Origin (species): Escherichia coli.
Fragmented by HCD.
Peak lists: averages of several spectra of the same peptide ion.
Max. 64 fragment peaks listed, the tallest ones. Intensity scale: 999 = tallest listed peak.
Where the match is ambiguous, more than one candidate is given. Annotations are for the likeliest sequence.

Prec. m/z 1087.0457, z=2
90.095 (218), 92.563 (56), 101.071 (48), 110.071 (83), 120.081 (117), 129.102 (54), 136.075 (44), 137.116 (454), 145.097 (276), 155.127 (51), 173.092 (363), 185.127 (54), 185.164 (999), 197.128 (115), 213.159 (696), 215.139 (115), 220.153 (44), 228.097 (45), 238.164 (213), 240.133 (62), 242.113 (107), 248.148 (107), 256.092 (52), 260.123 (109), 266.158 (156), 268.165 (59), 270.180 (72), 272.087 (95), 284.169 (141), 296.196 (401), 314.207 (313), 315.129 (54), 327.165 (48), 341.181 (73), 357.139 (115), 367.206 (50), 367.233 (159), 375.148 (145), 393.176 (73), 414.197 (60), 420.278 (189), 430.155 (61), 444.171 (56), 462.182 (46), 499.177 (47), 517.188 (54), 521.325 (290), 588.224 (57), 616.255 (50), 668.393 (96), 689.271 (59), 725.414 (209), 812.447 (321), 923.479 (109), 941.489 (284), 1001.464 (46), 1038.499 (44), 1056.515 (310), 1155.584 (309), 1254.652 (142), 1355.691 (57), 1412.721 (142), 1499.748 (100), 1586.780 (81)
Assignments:
  155.13 y1 +K[Label:13C(6)15N(2)]
  284.17 y2 +E
  420.28 y3 +K[Label:13C(6)15N(2)]
  521.33 y4 +T
  668.39 y5 +F
  725.41 y6 +G
  812.45 y7 +S
  941.49 y8 +E
  1056.52 y9 +D
  1155.58 y10 +V
  1254.65 y11 +V
  1355.69 y12 +T
  1412.72 y13 +G
  1499.75 y14 +S
  1586.78 y15 +S
  213.16 b2 +VI
  314.21 b3 +T
  137.12 y1-H2O
  266.16 y2-H2O
  923.48 y8-H2O
  1038.50 y9-H2O
  296.20 b3-H2O
  367.23 b4-H2O
  1001.46 b20-NH3^2+
  185.16 a2
  145.10 internal TA-CO
  173.09 internal TA
  197.13 internal IT-H2O
  215.14 internal IT
  220.15 internal TK[Label:13C(6)15N(2)]-H2O
  238.16 internal TK[Label:13C(6)15N(2)]
  242.11 internal TAS-H2O
  260.12 internal TAS
  367.21 internal TK[Label:13C(6)15N(2)]E
  375.15 internal TASD
  393.18 internal SGFT
  120.08 immonium F
Sequence: VITASDSSGTVVDESGFTK[Label:13C(6)15N(2)]EK[Label:13C(6)15N(2)], firm
Mods: a heavy SILAC label on K19 and a heavy SILAC label on K21
Calculated monoisotopic mass: 2172.0769 Da
Share of listed intensity explained: 81%
Bond coverage: 17 of 20
Protein's organism: Escherichia coli
Residues the ladder does not order: V1-I2, A4-D6